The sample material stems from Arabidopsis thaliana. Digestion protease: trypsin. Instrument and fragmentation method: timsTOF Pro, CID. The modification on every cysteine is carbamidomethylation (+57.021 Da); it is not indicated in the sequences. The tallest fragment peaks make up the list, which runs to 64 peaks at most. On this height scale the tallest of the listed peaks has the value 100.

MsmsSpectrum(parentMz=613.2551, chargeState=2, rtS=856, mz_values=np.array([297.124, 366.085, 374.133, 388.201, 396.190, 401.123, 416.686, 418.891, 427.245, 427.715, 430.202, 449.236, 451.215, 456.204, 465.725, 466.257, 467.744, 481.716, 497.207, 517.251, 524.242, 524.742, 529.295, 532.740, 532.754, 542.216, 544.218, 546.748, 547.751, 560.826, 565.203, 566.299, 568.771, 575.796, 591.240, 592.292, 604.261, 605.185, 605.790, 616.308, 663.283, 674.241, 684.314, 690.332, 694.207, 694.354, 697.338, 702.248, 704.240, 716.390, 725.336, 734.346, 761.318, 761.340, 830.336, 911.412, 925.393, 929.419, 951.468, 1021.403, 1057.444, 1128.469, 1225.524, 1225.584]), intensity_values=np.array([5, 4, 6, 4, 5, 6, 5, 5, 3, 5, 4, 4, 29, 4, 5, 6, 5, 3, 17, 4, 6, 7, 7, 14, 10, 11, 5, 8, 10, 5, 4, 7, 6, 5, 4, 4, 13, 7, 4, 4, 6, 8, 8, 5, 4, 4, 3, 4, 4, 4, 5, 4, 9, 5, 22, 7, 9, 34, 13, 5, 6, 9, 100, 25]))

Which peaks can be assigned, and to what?
- 684.31: y5
- 1057.44: y8 +DEE
- 1128.47: y9 +A
- 542.22: b5
- 702.25: b6 +C
- 830.34: b7 +K
- 929.42: b8 +V
- 546.75: b9^2 +Y
- 911.41: b8-H2O
- 456.20: b8-H2O^2
- 604.26: prec-H2O^2
- 1225.52: prec

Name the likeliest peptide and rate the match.
1) PADEECKVYD | 99%

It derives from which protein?
Glyceraldehyde-3-phosphate dehydrogenase GAPB, chloroplastic (GAPB, P25857), residues 438 to 447; it is shared, with other genes numbering 2.

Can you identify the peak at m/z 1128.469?
The signal at m/z 1128.469 corresponds to y9, namely the last 9 residues (ADEECKVYD), charge 1+.